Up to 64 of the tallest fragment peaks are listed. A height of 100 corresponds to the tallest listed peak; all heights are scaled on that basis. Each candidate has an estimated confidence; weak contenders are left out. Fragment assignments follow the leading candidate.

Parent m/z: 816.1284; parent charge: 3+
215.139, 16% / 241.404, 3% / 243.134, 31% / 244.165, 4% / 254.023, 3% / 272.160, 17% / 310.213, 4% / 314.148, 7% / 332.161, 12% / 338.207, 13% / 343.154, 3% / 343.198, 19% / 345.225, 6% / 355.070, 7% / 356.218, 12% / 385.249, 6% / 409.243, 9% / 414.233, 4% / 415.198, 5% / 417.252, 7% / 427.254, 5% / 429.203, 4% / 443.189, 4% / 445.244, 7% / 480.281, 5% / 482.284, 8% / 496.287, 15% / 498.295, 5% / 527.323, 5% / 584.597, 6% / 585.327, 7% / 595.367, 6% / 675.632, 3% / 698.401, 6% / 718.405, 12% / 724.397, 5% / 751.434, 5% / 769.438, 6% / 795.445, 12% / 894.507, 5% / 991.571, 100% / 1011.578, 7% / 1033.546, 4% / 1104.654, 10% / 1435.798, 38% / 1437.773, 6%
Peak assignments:
345.225,y3 +GLR
482.284,y4 +H
595.367,y5 +L
724.397,y6 +E
795.445,y7 +A
894.507,y8 +V
991.571,y9 +P
496.287,y9(2+)
1104.654,y10 +L
1435.798,y13 +PSF
718.405,y13(2+)
243.134,b2 +EL
356.218,b3 +L
427.254,b4 +A
498.295,b5 +A
698.401,b6 +K[Lactyl]
769.438,b7 +A
1011.578,b9 +LE
338.207,b3-H2O
409.243,b4-H2O
480.281,b5-H2O
751.434,b7-H2O
1437.773,b13-H2O
215.139,a2
244.165,int AK[Lactyl]-CO
272.160,int AK[Lactyl]
310.213,int LPV
314.148,int PSF-H2O
332.161,int PSF
343.198,int AAK[Lactyl]
414.233,int AAK[Lactyl]A
445.244,int PSFL
Best hit: ELLAAK[Lactyl]ALEPSFLPVAELHGLR [highly likely]
PTMs: lactylation on K6; Elemental formula: C113H184N28O32; Precursor mass error: +0.1 ppm; Share of listed intensity explained: 86%; Bonds covered: 15 of 21; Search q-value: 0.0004; Neutral mass: 2445.363 Da; Order not fixed by the main ion series: E1-L2, L8-E9, P10-F12, G20-R22

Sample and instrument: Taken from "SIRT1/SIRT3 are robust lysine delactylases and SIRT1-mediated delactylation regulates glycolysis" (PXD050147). Source species: Homo sapiens. Sample conditions: strain: HepG2; material: cells; health: hepatoblastoma; genotype: SIRT1 knockout; extract: lysine lactylation peptide enrichment (pan anti-Kla). Protease for the digest: trypsin. Acquisition: HCD on Q Exactive HF.